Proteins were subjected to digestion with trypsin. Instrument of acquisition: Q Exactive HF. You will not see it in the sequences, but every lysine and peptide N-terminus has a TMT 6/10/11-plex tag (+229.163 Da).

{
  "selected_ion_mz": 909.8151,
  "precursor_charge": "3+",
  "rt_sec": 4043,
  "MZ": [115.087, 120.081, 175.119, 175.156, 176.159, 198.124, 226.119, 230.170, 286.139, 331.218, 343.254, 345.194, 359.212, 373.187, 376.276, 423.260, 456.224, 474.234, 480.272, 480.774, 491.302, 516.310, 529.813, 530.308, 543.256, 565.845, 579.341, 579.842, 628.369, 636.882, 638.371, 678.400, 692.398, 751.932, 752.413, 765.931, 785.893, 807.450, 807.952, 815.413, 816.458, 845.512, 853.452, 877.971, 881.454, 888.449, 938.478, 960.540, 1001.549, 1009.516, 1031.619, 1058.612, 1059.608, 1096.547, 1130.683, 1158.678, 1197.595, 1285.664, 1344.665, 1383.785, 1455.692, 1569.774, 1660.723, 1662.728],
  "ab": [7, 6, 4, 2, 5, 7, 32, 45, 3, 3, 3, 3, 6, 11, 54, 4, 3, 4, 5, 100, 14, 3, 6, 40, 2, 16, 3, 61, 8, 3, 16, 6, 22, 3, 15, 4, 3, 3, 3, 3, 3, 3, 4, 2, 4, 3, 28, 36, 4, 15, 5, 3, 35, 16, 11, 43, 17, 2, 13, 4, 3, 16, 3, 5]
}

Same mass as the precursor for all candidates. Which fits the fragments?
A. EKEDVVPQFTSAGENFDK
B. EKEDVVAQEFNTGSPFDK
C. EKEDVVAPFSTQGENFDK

A, that is, EKEDVVPQFTSAGENFDK. Tally of matched b and y ions: 25 for A, 13 for B and 16 for C.

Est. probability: 0.99
Assignments:
ion	m/z
b4^2	480.774
b6^2	579.842
y1	376.276
tag ion	230.170
b6	1158.678
b5^2	530.308
b4	960.540
b5	1059.608
int. PQ	226.119
y6	938.478
b8^2	692.398
y9	1197.595
y12	1569.774
y8	1096.547
y3	638.371
y4	752.413
y7	1009.516
y2	491.302
y10	1344.665
int. PQF	373.187
a6	1130.683
b7^2	628.369
int. PQ-28	198.124
b1	359.212
immonium F	120.081
a5	1031.619
b8	1383.785
y5	881.454
b9^2	765.931
b3^2	423.260
int. PQFT	474.234
b10^2	816.458
y11-17	1455.692
b10-18^2 13C	807.952
b3	845.512
a1	331.218
b10-18^2	807.450